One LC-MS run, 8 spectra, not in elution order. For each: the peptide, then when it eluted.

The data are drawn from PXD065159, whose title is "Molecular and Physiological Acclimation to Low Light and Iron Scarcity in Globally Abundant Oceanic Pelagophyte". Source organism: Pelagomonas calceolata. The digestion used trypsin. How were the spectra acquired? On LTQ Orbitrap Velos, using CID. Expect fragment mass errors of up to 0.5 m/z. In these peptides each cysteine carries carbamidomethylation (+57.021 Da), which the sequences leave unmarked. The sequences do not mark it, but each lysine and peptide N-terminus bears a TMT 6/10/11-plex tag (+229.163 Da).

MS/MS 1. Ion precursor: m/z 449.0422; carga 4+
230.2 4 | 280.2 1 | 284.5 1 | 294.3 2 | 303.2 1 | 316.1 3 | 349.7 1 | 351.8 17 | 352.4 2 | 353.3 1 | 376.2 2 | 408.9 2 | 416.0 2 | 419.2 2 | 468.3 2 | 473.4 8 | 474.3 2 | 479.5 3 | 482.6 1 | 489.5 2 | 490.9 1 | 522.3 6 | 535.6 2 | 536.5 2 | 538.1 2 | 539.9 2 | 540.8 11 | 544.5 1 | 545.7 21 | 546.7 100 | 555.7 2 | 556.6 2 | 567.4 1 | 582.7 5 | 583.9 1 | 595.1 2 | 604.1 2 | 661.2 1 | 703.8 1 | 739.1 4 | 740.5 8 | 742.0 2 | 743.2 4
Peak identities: y5++ (546.7), b2++ (351.8), y6++ (604.1), y3++ (416.0)
Leading candidate: KDNFKPK
Certainty: 0.99
Elution time: 33.5 minutes

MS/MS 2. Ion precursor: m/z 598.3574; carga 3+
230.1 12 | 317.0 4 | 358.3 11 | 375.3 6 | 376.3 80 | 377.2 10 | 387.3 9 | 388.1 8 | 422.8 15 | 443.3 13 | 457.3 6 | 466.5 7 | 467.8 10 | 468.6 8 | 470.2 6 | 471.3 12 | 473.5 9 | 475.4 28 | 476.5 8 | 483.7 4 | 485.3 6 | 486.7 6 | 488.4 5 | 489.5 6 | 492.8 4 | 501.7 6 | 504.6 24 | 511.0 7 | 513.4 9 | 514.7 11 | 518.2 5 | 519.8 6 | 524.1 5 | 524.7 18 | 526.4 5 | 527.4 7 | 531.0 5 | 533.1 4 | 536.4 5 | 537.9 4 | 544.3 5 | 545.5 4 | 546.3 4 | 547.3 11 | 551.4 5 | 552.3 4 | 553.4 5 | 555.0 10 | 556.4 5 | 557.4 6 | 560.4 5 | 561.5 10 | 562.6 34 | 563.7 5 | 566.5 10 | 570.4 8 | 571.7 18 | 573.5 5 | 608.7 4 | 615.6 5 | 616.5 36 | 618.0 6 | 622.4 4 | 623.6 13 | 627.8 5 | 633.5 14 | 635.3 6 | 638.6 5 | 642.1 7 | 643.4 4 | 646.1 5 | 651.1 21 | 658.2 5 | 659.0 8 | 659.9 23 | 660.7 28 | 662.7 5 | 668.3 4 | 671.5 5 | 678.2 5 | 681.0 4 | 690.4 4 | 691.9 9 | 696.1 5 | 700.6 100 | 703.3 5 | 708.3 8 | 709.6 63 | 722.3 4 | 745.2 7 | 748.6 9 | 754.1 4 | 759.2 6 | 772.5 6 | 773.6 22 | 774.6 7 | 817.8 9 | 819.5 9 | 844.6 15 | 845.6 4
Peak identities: b12-H2O++ (700.6), y1 (376.3), b12++ (709.6), b10++ (616.5), y3 (562.6), y2 (475.4), b11++ (659.9), b5 (773.6), b11-H2O++ (651.1), b6 (844.6), b6++ or y6-H2O++ (422.8), y4 (633.5), y1 13C (377.2), b3 (513.4), y5 (748.6), y2 13C (476.5), b5 13C (774.6), y3 13C (563.7), b6 13C (845.6)
Leading candidate: AVIFLASNDASVK
Certainty: 0.99
Elution time: 57.8 minutes

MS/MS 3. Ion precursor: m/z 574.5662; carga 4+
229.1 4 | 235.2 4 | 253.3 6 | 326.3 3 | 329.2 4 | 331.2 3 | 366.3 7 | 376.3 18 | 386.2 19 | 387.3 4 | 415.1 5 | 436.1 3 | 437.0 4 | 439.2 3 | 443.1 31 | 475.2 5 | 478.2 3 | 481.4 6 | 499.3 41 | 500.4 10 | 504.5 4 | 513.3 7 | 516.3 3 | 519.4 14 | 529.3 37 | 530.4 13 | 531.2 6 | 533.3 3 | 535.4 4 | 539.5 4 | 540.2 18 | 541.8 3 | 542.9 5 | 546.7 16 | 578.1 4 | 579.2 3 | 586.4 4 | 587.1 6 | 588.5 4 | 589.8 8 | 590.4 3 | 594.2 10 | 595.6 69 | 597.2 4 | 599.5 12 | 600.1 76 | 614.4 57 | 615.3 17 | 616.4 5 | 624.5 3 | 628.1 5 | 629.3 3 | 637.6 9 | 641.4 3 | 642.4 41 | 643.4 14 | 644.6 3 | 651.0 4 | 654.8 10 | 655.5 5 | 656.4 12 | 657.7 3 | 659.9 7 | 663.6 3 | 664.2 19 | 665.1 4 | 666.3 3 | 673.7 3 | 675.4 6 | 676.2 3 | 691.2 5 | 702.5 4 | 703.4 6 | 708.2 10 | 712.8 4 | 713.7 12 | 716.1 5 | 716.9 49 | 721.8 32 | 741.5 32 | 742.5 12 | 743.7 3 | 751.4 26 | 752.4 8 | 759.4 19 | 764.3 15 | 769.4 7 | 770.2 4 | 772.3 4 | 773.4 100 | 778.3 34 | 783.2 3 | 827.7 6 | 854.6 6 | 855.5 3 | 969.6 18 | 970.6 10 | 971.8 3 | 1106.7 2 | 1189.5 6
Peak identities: b12++ (773.4), b14+++ (600.1), y11++ (595.6), y6 (614.4), b11++ (716.9), b4 (642.4), y5 (499.3), b3 (529.3), y14++ (778.3), b5 (741.5), y13++ (721.8), y12+++ (443.1), y7 (751.4), y4 (386.2), y12++ (664.2), b7 (969.6), y7++ (376.3), y6 13C (615.3), b4 13C (643.4), b3 13C (530.4), b5 13C (742.5), b16+++ (656.4), y5 13C (500.4), b7 13C (970.6), y12-H2O++ (654.8), b15+++ (637.6), y7 13C (752.4), b6 (854.6), y11 (1189.5), y3 (329.2), y4 13C (387.3), b6 13C (855.5), b8 (1106.7)
Leading candidate: ALDLVLDHPNNLHDLGGPR
Certainty: 0.99
Elution time: 53.9 minutes

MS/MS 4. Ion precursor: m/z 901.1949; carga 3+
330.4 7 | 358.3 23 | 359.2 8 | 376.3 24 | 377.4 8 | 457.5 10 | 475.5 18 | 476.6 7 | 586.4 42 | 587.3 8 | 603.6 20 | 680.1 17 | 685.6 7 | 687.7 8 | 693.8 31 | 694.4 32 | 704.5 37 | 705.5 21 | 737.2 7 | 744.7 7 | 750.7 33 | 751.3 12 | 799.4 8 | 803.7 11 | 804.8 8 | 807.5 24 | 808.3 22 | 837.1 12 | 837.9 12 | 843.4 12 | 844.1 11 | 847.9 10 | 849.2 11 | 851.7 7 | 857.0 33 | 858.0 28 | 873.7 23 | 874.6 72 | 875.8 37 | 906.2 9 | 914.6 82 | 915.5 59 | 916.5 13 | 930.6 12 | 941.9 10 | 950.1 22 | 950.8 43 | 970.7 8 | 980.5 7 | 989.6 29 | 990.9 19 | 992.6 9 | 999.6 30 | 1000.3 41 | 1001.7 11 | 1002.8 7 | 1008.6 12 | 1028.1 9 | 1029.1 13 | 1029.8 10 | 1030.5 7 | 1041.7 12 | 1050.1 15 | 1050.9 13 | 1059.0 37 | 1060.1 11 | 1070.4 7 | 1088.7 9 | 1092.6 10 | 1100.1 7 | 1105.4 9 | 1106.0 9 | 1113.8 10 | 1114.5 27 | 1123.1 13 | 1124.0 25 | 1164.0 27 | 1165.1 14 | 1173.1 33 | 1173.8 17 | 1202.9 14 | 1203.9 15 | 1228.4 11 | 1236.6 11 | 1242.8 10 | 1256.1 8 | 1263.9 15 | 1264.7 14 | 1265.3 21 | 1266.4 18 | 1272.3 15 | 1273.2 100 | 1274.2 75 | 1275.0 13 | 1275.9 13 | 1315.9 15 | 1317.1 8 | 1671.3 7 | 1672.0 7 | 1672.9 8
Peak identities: b13++ (914.6), y6 (874.6), b3 (586.4), y6 13C (875.8), y16++ (1059.0), y4 (704.5), b12++ (857.0), b10++ (750.7), y18++ (1173.1), b9++ (693.8), b15++ (999.6), y7 (989.6), b11++ (807.5), y1 (376.3), b6 (873.7), b1 (358.3), b14++ (950.1), y4 13C (705.5), y2 (475.5), y10 (1315.9), y17++ (1123.1), y11++ (837.1), b7 (930.6), y5 (803.7), b2 or y2-H2O (457.5), b17-H2O++ (1105.4), y8 (1088.7), y14-H2O++ (970.7), b3 13C (587.3), y1 13C (377.4), b1 13C (359.2), a1 (330.4), y2 13C (476.6)
Leading candidate: QVETGEGVKLNVDAVTQVK
Certainty: 0.99
Elution time: 50.5 minutes

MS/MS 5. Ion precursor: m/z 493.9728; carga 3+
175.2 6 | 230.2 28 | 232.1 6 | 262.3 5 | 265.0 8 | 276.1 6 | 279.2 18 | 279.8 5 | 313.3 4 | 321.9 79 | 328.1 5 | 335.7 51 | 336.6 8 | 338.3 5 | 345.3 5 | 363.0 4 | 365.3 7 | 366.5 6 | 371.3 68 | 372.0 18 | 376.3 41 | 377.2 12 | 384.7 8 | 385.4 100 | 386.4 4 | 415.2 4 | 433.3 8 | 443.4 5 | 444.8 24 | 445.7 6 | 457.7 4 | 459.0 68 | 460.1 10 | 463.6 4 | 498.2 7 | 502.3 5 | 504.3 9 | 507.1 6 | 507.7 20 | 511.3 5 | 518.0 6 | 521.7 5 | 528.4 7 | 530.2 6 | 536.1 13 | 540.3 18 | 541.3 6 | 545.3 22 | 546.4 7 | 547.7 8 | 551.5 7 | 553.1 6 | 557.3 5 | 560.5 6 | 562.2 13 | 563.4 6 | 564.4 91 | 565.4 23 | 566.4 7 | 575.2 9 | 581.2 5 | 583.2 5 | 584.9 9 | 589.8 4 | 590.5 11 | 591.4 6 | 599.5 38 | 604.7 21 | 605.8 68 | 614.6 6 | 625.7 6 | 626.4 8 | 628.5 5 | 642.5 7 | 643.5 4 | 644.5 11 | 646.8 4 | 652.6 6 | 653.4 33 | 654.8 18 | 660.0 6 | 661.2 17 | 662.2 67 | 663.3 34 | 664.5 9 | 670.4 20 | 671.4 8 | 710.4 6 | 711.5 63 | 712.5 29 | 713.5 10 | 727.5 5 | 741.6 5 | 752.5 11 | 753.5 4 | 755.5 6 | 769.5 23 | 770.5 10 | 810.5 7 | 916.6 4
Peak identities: b5++ (385.4), y3 (564.4), b6++ (459.0), y4 (711.5), b4++ (335.7), y1 (376.3), y4 13C (712.5), y3 13C (565.4), b5 (769.5), b4 (670.4), b3++ (279.2), b3-NH3 (540.3), y1 13C (377.2), b5-NH3 (752.5), b5 13C (770.5), y8++ (547.7), b4 13C (671.4), y5 (810.5), b3-NH3 13C (541.3), b3 (557.3), b7++ (502.3), b5-NH3 13C (753.5), b6 (916.6)
Leading candidate: RGNLVFSTK
Certainty: 0.99
Elution time: 40.4 minutes

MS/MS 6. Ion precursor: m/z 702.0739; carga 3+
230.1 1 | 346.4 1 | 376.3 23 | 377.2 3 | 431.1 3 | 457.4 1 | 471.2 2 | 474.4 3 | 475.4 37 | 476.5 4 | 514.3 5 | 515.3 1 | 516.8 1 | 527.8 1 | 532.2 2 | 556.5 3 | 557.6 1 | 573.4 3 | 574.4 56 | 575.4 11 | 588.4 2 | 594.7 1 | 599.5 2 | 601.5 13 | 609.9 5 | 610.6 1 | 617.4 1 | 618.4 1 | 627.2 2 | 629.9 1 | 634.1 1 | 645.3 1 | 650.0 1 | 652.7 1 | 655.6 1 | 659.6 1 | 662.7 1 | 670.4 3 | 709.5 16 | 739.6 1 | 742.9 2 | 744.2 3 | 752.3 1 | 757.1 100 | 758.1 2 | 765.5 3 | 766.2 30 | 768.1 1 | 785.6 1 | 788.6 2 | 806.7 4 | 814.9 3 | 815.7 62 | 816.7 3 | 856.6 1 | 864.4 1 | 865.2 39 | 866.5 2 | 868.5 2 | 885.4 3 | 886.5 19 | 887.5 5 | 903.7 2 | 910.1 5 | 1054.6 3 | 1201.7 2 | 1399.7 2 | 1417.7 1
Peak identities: b13-H2O++ (757.1), b14++ (815.7), y3 (574.4), b15++ (865.2), y2 (475.4), b13++ (766.2), y1 (376.3), b7 (886.5), b12++ (709.5), b10++ (601.5), y3 13C (575.4), b7 13C (887.5), y9++ (609.9), b14-H2O++ (806.7), y2 13C (476.5), b5 (670.4), y3-H2O (556.5), b9 (1054.6), y1 13C (377.2), b4 (599.5), b7-H2O (868.5), y3-H2O 13C (557.6), b12 (1417.7)
Leading candidate: AGIQASEPAFDTIVVK
Certainty: 0.99
Elution time: 57.7 minutes

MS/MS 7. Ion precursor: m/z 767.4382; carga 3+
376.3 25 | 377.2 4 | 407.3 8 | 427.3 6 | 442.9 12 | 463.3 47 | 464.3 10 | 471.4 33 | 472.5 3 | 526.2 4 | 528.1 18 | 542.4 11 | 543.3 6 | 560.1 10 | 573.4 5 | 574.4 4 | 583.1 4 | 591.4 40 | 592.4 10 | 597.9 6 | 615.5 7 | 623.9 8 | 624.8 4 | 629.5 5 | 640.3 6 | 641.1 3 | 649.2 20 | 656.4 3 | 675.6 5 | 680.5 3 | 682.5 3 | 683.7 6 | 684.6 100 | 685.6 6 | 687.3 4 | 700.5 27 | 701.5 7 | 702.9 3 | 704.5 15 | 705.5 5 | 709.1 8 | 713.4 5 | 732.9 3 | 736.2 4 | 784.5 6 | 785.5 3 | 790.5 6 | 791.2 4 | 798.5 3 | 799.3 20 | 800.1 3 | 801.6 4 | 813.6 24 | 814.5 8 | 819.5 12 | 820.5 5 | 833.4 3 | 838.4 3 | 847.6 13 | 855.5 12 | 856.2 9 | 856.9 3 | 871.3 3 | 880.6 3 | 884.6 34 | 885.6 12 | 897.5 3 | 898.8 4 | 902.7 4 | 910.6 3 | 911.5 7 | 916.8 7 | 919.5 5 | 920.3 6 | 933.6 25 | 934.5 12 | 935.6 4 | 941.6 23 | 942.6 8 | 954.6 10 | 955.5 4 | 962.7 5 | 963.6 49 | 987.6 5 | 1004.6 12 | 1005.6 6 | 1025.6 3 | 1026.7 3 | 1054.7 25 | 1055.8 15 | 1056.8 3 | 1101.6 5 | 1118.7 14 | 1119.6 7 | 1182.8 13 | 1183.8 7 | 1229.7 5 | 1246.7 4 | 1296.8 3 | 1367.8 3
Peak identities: b13++ (684.6), y2 (463.3), y3 (591.4), b8 (884.6), b9++ or b3 (471.4), b6 (700.5), y1 (376.3), b10 (1054.7), y6 (933.6), b7 (813.6), b9 (941.6), b12++ (649.2), b15++ (799.3), b10++ (528.1), b10 13C (1055.8), y4 (704.5), y8 (1118.7), b11 (1182.8), y5 (819.5), b8 13C (885.6), y7 (1004.6), b16++ (855.5), y6 13C (934.5), b8++ (442.9), b4 (542.4), y3 13C (592.4), y2 13C (464.3), y8++ (560.1), b9 13C (942.6), y11++ (709.1), b7++ (407.3), b7 13C (814.5), y9++ (623.9), b6 13C (701.5), y8 13C (1119.6), b11 13C (1183.8), y7 13C (1005.6), b17++ (919.5), y7-NH3 (987.6), y8-NH3 (1101.6), b5 (629.5), y4 13C (705.5), y5 13C (820.5), y3-H2O (573.4), y9 (1246.7), y1 13C (377.2), b13 (1367.8), y10++ (680.5), b12 (1296.8)
Leading candidate: AGLASALAGLQNANDLQSK
Certainty: 0.99
Elution time: 61.9 minutes

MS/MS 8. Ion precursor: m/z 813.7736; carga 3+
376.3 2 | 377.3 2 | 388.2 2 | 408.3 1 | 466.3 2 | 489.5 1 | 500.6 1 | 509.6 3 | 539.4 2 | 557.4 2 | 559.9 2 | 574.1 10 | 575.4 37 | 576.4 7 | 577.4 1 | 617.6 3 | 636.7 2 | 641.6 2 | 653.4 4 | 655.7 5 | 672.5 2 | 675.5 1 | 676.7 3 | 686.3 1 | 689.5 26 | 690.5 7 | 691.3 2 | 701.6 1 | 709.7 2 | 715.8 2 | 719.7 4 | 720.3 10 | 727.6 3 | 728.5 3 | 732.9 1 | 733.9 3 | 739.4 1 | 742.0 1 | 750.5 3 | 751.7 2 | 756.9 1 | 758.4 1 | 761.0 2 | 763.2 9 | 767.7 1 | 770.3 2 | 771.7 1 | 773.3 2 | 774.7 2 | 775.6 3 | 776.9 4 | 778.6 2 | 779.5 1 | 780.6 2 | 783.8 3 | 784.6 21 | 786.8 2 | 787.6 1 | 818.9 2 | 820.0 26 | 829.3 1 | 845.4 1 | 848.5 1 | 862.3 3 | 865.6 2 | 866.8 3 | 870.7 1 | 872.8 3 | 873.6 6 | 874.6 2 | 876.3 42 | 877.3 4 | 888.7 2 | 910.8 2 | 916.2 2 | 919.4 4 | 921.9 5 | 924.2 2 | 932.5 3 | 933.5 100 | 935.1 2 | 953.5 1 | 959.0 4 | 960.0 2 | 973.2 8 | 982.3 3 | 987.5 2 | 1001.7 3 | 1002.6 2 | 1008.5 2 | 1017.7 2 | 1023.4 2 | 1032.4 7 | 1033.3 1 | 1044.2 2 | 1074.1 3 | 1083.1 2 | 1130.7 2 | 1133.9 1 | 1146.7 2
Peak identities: b14++ (933.5), b13++ (876.3), y5 (575.4), y6 (689.5), b8++ (574.1), b10++ (720.3), y5 13C (576.4), y6 13C (690.5), y8 (873.6), b9++ (655.7), b4 (676.7), b5 (775.6), y9 (1001.7), b7 (1017.7), y8 13C (874.6), b6 (888.7), y9 13C (1002.6)
Leading candidate: VHPIVLEEYEQALNPTTTR
Certainty: 0.99
Elution time: 58.6 minutes